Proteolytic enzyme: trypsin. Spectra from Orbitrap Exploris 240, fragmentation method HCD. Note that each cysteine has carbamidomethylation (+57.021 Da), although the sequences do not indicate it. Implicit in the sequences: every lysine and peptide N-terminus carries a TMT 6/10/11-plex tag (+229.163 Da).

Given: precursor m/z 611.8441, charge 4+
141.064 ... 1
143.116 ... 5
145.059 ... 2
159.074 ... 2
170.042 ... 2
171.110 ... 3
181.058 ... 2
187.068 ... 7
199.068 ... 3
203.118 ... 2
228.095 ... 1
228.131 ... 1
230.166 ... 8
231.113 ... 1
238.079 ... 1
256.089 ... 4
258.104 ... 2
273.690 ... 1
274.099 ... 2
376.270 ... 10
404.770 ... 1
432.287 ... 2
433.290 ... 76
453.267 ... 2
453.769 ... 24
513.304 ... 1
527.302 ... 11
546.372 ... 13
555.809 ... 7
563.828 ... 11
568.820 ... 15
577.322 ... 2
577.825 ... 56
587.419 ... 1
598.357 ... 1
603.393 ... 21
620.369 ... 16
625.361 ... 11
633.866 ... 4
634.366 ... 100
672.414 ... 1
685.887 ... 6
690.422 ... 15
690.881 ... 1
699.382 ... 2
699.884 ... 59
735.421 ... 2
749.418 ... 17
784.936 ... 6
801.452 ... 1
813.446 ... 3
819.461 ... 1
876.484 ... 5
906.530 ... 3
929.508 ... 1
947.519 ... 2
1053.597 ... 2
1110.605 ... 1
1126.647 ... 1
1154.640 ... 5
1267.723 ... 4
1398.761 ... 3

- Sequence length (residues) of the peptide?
  17 residues in total.

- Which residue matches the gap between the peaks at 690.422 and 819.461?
  The spacing of 129.039 matches glutamate (E), whose residue mass is 129.043.

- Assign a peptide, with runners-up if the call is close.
  KGFDFTLMVAGESGLGK, firm, 99%

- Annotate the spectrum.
  143.116 = int(VA-CO), 145.059 = int(SG), 159.074 = int(GE-CO), 171.110 = int(VA), 187.068 = int(GE), 203.118 = int(MV-CO), 228.131 = int(VAG), 230.166 = tag ion, 231.113 = int(MV), 256.089 = int(GES-H2O), 258.104 = int(AGE), 273.690 = y3++, 274.099 = int(GES), 376.270 = y1, 433.290 = y2, 453.769 = b4++, 527.302 = b5++, 546.372 = y3, 568.820 = b6-H2O++, 577.825 = b6++, 587.419 = b1, 603.393 = y4, 625.361 = b7-H2O++, 634.366 = b7++, 672.414 = y5-H2O, 690.422 = y5, 690.881 = b8-H2O++, 699.884 = b8++, 749.418 = b9++, 784.936 = b10++, 801.452 = y6-H2O, 813.446 = b11++, 819.461 = y6, 876.484 = y7, 906.530 = b4, 929.508 = y8-H2O, 947.519 = y8, 1053.597 = b5, 1126.647 = a6, 1154.640 = b6, 1267.723 = b7, 1398.761 = b8

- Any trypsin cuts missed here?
  1; cleavage was missed after K1.

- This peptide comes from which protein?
  Septin-4 (Septin4, P28661), residues 141 to 157 (other genes whose proteins hold it: 3).

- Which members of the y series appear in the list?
  y1, y2, y3, y4, y5, y6, y7 and y8.